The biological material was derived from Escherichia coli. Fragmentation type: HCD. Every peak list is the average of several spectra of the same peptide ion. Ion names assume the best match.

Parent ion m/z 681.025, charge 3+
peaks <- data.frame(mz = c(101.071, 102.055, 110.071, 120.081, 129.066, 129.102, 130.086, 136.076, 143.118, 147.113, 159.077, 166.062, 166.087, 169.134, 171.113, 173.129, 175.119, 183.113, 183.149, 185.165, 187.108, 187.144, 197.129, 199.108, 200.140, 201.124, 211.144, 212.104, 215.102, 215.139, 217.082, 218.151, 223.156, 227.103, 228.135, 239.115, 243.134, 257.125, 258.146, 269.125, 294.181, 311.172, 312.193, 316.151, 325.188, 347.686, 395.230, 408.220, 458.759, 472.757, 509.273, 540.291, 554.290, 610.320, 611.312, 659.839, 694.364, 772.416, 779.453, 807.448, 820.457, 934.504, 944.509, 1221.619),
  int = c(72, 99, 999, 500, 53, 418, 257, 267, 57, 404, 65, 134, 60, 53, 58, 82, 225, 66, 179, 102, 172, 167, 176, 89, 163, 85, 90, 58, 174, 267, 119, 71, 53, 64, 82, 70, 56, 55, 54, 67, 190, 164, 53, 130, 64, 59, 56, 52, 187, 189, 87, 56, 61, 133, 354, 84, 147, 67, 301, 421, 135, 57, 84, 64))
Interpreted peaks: 110.071 -> imm. H; 120.081 -> imm. F; 807.448 -> b7; 129.102 -> y1-H2O; 147.113 -> y1; 611.312 -> b10^2; 779.453 -> a7; 215.139 -> int. IT; 136.076 -> imm. Y; 130.086 -> y1-NH3; 294.181 -> y2; 472.757 -> b8^2; 183.149 -> int. PI-CO; 197.129 -> int. IT-H2O; 187.144 -> int. IT-CO; 694.364 -> b6; 820.457 -> y7; 610.320 -> y5; 102.055 -> a1; 211.144 -> int. PI; 509.273 -> y4; 659.839 -> b11^2; 944.509 -> b8; 269.125 -> b2-NH3; 159.077 -> int. TG; 325.188 -> int. NPI; 1221.619 -> b10; 554.290 -> b9^2; 347.686 -> b6^2; 171.113 -> int. GL; 212.104 -> int. NP; 143.118 -> int. GL-CO; 934.504 -> y8; 540.291 -> y14^3; 395.230 -> y3; 312.193 -> int. PIT
Likeliest peptide: ERHITGLHYNPITNTFK 0.99
Modified residues: none | Chemical formula: C92H141N27O26 | Theoretical neutral mass: 2040.0541 Da | Cleavages seen: 12 of 16